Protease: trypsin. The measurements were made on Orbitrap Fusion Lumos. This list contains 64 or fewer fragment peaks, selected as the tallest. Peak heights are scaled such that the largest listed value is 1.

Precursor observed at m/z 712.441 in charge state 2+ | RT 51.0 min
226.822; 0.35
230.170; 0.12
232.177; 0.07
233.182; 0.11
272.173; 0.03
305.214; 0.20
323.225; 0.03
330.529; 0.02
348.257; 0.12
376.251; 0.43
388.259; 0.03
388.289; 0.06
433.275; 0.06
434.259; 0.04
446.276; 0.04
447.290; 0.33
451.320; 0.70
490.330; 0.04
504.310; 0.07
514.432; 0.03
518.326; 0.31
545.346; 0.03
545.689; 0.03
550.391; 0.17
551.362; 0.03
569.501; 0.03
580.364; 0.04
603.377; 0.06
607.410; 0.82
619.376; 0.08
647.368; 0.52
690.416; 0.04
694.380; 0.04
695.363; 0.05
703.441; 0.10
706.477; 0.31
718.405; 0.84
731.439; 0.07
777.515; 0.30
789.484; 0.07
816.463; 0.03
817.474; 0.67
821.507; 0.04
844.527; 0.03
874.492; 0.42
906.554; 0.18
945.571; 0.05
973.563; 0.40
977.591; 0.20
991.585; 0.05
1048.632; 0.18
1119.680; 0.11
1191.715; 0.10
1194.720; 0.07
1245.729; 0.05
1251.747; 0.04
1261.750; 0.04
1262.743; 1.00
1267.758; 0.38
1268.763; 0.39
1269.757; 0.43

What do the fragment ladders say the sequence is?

The precursor, m/z 712.441 with charge state 2+, has neutral mass 1422.867 Da.

With water plus a proton (19.018) as the starting point, the y ladder from the C-terminus reads:
y1 451.320: +432.302 = K(+304.21)
y2 550.391: +99.071 = V
y3 607.410: +57.019 = G
y4 706.477: +99.067 = V
y5 777.515: +71.038 = A
y6 906.554: +129.039 = E
y7 977.591: +71.037 = A
y8 1048.632: +71.041 = A
Subtracting the last y ion from MH+: 375.24 = A with the terminal +304.21

The b series is read from the N-terminus and starts from a proton (1.007):
b1 376.251: +375.244 = A with the terminal +304.21
b2 447.290: +71.039 = A
b3 518.326: +71.036 = A
b4 647.368: +129.042 = E
b5 718.405: +71.037 = A
b6 817.474: +99.069 = V
b7 874.492: +57.018 = G
b8 973.563: +99.071 = V
Delta (MH+ - H2O - last b): 432.30 = K(+304.21)

Answer: the peptide is (+304.21)-AAAEAVGVK(+304.21), with calculated mass 1422.869 Da.

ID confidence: 0.99
Identified fragments: 305.214: intact tag | 348.257: a1 | 376.251: b1 | 447.290: b2 | 451.320: y1 | 490.330: a3 | 518.326: b3 | 550.391: y2 | 607.410: y3 | 619.376: a4 | 647.368: b4 | 703.441: p-H2O++ | 706.477: y4 | 718.405: b5 | 777.515: y5 | 789.484: a6 | 817.474: b6 | 874.492: b7 | 906.554: y6 | 945.571: a8 | 973.563: b8 | 977.591: y7 | 1048.632: y8